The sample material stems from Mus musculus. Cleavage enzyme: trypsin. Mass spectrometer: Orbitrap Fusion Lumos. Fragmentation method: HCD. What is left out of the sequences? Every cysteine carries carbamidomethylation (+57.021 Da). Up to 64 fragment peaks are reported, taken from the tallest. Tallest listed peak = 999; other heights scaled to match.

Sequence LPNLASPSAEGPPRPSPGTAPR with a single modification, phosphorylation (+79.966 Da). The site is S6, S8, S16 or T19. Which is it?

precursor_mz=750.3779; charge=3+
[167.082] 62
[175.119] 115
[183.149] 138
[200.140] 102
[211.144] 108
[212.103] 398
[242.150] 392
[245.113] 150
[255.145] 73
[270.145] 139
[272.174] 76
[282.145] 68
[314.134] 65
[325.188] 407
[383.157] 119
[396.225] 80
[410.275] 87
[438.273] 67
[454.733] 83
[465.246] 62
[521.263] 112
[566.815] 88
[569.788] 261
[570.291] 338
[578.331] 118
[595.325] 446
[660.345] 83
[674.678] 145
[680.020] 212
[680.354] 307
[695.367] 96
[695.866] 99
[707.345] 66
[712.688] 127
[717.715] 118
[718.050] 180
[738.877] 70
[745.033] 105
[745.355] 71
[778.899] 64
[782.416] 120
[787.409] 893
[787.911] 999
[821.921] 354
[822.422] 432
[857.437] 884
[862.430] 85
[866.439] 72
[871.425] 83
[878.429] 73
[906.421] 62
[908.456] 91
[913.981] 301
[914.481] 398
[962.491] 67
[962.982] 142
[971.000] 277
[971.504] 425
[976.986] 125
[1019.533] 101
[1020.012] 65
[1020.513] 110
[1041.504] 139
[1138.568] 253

Assigned site S6: LPNLAS(+79.97)PSAEGPPRPSPGTAPR. For y15^2+ at 738.877 and y16^2+ at 787.409, S6 gives a match and placement on S8 gives none. Placement on S6 fits y12^2+ at 595.325, y8 at 782.416 and y16^2+ at 787.409; placement on S16 does not. The ions y12^2+ at 595.325, y8 at 782.416 and y16^2+ at 787.409 fit S6 and not T19.

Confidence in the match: 0.99
Fragment matches: {"y1": 175.119, "a2": 183.149, "b2": 211.144, "internal-PN": 212.103, "y2-NH3": 255.145, "internal-TAP": 270.145, "y2": 272.174, "internal-PSP": 282.145, "b3": 325.188, "internal-PNLA": 396.225, "a4": 410.275, "b4": 438.273, "y11^2+": 566.815, "b6-H3PO4": 578.331, "y12^2+": 595.325, "y14^2+": 695.367, "y14^2+ iso1": 695.866, "parent-H3PO4^3+": 717.715, "parent-H3PO4^3+ iso1": 718.050, "y15^2+": 738.877, "y16-NH3^2+": 778.899, "y8": 782.416, "y16^2+": 787.409, "y16^2+ iso1": 787.911, "y17-H3PO4^2+": 821.921, "y17-H3PO4^2+ iso1": 822.422, "y18-H3PO4^2+": 857.437, "y18^2+": 906.421, "y19-H3PO4^2+": 913.981, "y19-H3PO4^2+ iso1": 914.481, "b10-H3PO4": 962.491, "y20-H3PO4^2+": 971.000, "y20-H3PO4^2+ iso1": 971.504}